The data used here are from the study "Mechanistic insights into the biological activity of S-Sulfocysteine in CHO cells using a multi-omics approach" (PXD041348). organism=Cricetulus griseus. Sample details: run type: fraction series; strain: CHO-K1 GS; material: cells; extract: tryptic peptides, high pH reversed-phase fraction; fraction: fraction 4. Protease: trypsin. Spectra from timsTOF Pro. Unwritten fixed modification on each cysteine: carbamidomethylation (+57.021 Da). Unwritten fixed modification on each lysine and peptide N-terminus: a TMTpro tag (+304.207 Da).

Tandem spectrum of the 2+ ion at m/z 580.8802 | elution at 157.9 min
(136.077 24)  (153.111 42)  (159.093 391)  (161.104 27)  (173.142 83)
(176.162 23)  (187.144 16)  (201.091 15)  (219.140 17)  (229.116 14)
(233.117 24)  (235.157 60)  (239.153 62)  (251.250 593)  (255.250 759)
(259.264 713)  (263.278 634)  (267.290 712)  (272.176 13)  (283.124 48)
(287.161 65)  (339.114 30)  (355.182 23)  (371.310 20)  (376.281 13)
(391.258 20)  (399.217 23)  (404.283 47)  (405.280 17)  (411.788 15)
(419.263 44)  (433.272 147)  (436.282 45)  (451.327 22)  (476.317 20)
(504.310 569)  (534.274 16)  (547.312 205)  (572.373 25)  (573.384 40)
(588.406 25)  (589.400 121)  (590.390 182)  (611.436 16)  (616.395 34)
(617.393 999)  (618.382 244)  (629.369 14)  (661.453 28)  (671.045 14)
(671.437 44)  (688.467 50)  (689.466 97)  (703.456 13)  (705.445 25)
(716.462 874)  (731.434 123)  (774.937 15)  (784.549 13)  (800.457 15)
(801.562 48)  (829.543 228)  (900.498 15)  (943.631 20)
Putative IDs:
- QALVLLTV (0.85)
- something unlisted (0.15)
Calculated monoisotopic mass: 1159.7501 Da
Share of listed intensity explained: 34%
Cleavages seen: 5 of 7
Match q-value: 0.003
Residues whose order the peaks leave open: L6-V8
Assigned peaks: 405.280 a1; 433.272 b1; 476.317 a2; 504.310 b2; 572.373 p-17(2+); 589.400 a3; 617.393 b3; 688.467 a4; 716.462 b4; 829.543 b5